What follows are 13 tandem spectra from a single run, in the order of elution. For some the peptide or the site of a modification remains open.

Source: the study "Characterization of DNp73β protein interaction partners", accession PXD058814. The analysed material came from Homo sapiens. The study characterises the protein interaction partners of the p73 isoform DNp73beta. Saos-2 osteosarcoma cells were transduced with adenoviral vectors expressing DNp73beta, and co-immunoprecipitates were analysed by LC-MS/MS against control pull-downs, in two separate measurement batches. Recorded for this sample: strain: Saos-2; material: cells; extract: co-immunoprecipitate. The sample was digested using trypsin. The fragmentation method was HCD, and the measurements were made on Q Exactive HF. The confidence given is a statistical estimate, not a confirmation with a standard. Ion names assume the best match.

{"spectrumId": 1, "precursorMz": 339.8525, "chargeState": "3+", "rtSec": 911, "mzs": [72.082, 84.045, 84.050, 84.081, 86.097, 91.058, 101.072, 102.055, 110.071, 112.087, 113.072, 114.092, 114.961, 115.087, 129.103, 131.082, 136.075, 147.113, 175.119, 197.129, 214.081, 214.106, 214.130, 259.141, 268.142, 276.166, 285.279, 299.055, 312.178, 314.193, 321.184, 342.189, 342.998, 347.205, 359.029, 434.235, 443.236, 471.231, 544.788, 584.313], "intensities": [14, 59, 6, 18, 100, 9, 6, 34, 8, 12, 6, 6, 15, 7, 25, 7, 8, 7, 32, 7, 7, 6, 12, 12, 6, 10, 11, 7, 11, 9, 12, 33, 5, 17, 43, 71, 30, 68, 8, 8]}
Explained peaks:
  86.10 Imm-L/I
  434.24 y4
  471.23 b4
  84.05 Imm-E-H2O
  102.06 Imm-E
  342.19 b3
  175.12 y1
  443.24 a4
  347.21 y3
  112.09 Imm-R-NH3
  214.13 b2
  259.14 y2-NH3
  276.17 y2
  314.19 a3
  584.31 b5
  101.07 Imm-Q
Assignment: RGQELSATR, confident, 99%
Molecular formula: C40H72N16O15
Bond coverage: 7 of 8
Order taken from the database: R1-G2

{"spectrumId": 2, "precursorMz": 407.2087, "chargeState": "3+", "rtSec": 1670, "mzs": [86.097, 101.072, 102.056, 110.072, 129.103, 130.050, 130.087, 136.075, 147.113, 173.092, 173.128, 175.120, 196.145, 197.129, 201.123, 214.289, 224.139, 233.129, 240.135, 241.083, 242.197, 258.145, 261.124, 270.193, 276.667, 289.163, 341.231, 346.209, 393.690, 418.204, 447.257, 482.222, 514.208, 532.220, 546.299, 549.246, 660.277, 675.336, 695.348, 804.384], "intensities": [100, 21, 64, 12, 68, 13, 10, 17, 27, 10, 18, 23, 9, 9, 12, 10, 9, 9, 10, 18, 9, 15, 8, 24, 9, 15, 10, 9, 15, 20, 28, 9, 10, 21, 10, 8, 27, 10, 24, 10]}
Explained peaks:
  86.10 Imm-L/I
  129.10 y1-H2O
  102.06 a1
  447.26 y4
  660.28 b5
  147.11 y1
  532.22 b4
  101.07 Imm-Q
  258.15 y2-NH3
  173.09 internal-TA
  130.09 y1-NH3
  514.21 b4-H2O
  346.21 y3
Assignment: ERMDQITAQK, confident, 99%
Molecular formula: C49H86N16O18S
Bond coverage: 5 of 9
Order taken from the database: E1-D4, A8-Q9

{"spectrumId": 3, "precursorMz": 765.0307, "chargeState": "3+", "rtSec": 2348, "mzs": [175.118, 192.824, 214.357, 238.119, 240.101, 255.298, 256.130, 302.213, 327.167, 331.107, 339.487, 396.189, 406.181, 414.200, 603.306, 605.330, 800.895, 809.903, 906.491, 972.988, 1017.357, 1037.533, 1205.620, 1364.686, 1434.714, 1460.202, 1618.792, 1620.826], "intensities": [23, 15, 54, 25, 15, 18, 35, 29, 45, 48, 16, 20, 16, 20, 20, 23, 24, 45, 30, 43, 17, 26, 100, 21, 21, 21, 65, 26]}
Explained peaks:
  1205.62 y11
  1618.79 y16
  331.11 b3-H2O
  809.90 y16++
  327.17 internal-PSAA
  972.99 y20++
  256.13 internal-PSA
  906.49 y8
  1037.53 y9
  238.12 internal-PSA-H2O
  800.90 y16-H2O++
  605.33 y5
  1434.71 y14
  414.20 internal-PSASA
  603.31 y11++
Assignment: STC[Carbamidomethyl]PSAAPSASAPAMTTVENKSK, fairly confident, 90%
Molecular formula: C93H157N27O36S2
Bond coverage: 7 of 22
Order taken from the database: S1-C3, P4-A7, P8-S9, A10-A12, P13-A14, T16-V18, E19-K23

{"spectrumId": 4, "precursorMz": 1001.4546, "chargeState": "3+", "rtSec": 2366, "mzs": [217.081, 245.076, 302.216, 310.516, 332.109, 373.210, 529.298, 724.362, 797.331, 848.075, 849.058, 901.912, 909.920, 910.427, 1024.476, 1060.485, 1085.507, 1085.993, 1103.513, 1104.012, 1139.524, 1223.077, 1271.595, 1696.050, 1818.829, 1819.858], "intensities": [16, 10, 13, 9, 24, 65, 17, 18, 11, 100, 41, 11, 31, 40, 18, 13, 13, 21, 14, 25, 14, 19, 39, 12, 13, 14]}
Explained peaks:
  373.21 y3
  910.43 y16++ iso1
  1271.60 y25++
  909.92 y16++
  1104.01 y21++ iso1
  332.11 b3
  1223.08 y24++
  724.36 y7-NH3
  1024.48 y19++
  529.30 y5
  217.08 b2
  1103.51 y21++
  1818.83 y16
  797.33 b8
  245.08 internal-ED
Assignment: SEDEPPAASASAAPPPQRDEEEPDGVPEK, fairly confident, 90%
Molecular formula: C125H192N34O52
Bond coverage: 9 of 28
Order taken from the database: S1-E2, P6-A8, S9-A10, S11-A13, P14-D24, G25-V26, P27-K29

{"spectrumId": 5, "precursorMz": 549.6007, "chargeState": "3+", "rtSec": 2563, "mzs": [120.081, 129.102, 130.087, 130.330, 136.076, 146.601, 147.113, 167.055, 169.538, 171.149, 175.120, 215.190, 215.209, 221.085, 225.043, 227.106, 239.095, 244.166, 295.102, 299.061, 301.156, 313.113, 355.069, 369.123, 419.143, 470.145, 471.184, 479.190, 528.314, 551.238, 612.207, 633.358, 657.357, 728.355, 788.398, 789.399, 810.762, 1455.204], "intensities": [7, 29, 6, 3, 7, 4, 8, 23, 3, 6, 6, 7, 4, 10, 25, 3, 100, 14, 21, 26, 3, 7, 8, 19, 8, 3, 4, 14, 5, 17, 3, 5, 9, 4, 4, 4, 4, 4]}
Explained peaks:
  129.10 y1-H2O
  551.24 b9-H2O++
  244.17 y2
  657.36 y6
  147.11 y1
  130.09 y1-NH3
  528.31 y5
  789.40 y7 iso1
  728.36 b6
  788.40 y7
Assignment: LKENENMMEGNLPK, fairly confident, 90%
Molecular formula: C68H115N19O24S2
Bond coverage: 6 of 13
Order taken from the database: L1-N6, G10-L12

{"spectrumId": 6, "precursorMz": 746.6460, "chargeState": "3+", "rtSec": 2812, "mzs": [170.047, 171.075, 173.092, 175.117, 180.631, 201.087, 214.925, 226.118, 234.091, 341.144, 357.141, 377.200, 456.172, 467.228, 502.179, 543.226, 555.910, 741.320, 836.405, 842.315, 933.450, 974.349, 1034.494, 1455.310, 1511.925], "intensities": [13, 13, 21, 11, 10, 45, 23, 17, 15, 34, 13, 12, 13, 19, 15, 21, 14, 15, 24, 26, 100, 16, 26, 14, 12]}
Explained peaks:
  933.45 y9
  201.09 b2
  341.14 internal-DPQ
  842.32 b8
  1034.49 y10
  836.41 y8
  173.09 a2
  543.23 internal-PQDMA
  467.23 y9++
  226.12 internal-PQ
  502.18 b5
  357.14 internal-PSGD
  456.17 internal-DDPQ
  377.20 y3
Assignment: AEADDPQDMAC[Carbamidomethyl]TPSGDSLETK, fairly confident, 90%
Molecular formula: C88H140N24O40S2
Bond coverage: 7 of 20
Order taken from the database: A1-E2, A3-D5, P6-D8, M9-C11, S14-L18, E19-K21

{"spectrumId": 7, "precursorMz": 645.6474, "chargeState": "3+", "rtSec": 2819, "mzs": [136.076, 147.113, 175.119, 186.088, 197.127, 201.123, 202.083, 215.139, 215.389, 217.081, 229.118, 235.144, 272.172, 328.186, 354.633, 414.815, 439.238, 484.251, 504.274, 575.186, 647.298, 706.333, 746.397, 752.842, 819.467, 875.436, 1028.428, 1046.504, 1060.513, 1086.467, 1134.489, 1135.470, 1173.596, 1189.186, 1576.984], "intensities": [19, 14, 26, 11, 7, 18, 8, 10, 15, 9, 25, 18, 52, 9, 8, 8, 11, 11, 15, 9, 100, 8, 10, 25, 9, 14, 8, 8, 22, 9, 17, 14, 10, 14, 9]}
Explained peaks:
  1060.51 y10
  201.12 y2-NH3
  504.27 y5
  147.11 y1
  875.44 y8
  1173.60 y11
  746.40 y7
  575.19 b6-NH3
  202.08 b2
Assignment: SNSSSEAVLGQEELSAQAK, fairly confident, 90%
Molecular formula: C78H131N23O34
Bond coverage: 7 of 18
Order taken from the database: S1-N2, S3-V8, G10-Q11, E13-L14, S15-A18

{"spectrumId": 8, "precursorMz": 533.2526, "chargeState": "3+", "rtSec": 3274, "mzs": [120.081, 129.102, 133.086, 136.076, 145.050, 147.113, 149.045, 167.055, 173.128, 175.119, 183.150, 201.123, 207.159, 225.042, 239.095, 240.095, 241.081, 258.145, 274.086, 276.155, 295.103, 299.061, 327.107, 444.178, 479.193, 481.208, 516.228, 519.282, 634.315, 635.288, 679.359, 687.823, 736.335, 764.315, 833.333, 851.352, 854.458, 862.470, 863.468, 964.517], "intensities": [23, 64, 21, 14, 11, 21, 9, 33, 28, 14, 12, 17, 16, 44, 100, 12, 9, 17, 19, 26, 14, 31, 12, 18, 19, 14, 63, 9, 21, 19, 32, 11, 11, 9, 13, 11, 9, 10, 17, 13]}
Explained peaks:
  120.08 Imm-F
  634.32 y6
  635.29 b5
  175.12 y1
  833.33 b7-H2O
  851.35 b7
  764.32 b6
  519.28 y5
Assignment: REDSFESLDSLGSR, fairly confident, 90%
Molecular formula: C65H104N20O27
Bond coverage: 6 of 13
Order taken from the database: R1-F5, S10-S13

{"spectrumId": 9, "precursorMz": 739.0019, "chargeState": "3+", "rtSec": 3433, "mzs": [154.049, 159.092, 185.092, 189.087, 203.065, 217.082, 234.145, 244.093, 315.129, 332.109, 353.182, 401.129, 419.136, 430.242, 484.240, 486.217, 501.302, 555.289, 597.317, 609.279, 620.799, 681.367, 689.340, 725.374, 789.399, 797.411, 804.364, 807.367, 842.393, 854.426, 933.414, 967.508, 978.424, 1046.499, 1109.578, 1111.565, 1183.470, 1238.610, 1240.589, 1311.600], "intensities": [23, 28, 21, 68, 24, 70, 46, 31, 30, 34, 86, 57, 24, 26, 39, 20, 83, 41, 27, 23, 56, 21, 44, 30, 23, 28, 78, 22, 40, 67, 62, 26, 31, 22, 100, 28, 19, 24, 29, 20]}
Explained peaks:
  1109.58 y10
  501.30 y5
  217.08 b2
  189.09 a2
  401.13 b4-H2O
  234.15 y2
  555.29 y10++
  842.39 y15++
  332.11 b3
  315.13 internal-ADQ
  419.14 b4
  1238.61 y11
  609.28 internal-PTC[Carbamidomethyl]HL
Assignment: SEDSIADQMEPTC[Carbamidomethyl]HLPAVSK, fairly confident, 90%
Molecular formula: C91H147N25O35S2
Bond coverage: 8 of 19
Order taken from the database: S1-E2, A6-M9, P11-L15, P16-V18, S19-K20

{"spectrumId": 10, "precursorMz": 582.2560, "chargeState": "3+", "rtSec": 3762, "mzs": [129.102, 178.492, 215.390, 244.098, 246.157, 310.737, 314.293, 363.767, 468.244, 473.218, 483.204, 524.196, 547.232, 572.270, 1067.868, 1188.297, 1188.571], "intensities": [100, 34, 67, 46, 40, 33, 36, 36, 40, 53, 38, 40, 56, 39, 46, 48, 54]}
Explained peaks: nothing assigned
Assignment: none found

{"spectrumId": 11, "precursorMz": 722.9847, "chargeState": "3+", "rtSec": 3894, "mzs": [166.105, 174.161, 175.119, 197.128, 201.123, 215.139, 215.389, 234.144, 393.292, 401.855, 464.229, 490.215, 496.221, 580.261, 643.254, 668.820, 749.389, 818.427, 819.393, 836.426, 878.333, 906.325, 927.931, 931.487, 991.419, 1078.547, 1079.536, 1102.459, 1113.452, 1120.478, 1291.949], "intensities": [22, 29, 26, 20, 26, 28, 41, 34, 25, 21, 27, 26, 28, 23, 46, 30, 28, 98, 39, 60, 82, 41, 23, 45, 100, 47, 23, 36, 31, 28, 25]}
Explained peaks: nothing assigned
Assignment: no confident match

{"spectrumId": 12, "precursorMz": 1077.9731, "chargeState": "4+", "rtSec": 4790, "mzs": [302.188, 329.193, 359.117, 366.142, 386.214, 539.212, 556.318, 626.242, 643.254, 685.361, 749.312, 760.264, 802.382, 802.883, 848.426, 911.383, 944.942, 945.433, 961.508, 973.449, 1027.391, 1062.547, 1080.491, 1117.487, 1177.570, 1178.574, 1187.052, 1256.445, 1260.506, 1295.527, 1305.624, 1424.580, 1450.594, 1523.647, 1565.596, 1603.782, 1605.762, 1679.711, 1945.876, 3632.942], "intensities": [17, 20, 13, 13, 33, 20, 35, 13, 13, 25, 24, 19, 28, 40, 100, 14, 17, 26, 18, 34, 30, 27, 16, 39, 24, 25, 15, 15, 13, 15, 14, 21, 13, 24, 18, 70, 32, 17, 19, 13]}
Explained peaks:
  848.43 y8
  1603.78 y15
  802.88 y15++ iso1
  556.32 y6
  973.45 y19++
  386.21 y4
  1027.39 b8
  802.38 y15++
  1062.55 y10
  685.36 y7
  1178.57 y11 iso1
  1177.57 y11
  749.31 b6
  539.21 internal-YYDP
  329.19 y3
  1945.88 y19
  1565.60 b12
  961.51 y9
  944.94 y18++
  1305.62 y12
  1450.59 b11
  359.12 internal-DEN
Assignment: NLDENYYDPYYDPTSSPSEIGPGMP[Oxidation]ANQDTIYEGIGGPR, tentative, 45%; alternatively NLDENYYDPYYDPTSSPSEIGPGM[Oxidation]PANQDTIYEGIGGPR, tentative, 45%
Localization is not certain.

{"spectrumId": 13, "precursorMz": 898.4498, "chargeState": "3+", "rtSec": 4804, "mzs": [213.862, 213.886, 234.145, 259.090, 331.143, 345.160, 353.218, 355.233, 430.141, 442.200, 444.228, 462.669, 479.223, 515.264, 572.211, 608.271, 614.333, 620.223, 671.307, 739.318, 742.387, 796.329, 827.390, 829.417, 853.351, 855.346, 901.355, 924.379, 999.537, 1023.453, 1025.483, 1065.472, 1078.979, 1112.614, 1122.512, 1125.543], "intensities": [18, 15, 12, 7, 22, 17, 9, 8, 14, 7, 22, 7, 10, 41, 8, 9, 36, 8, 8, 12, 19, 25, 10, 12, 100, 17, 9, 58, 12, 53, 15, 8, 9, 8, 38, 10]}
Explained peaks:
  853.35 y8
  924.38 y9
  1023.45 y10
  515.26 b5
  1122.51 y11
  614.33 b6
  796.33 y7
  444.23 b4
  331.14 b3
  742.39 b7
  345.16 internal-C[Carbamidomethyl]LA
  739.32 y6
  234.15 y2
  999.54 b10
  829.42 b8
  479.22 y4
  1125.54 y23++
  608.27 y5
  1112.61 b11
Assignment: AVC[Carbamidomethyl]LAVQSIGIGDSSIVVAGGMENMSK, confident, 99%
Molecular formula: C112H193N31O39S3
Bond coverage: 17 of 26
Order taken from the database: A1-C3, I9-G10, G12-I16, N24-M25, S26-K27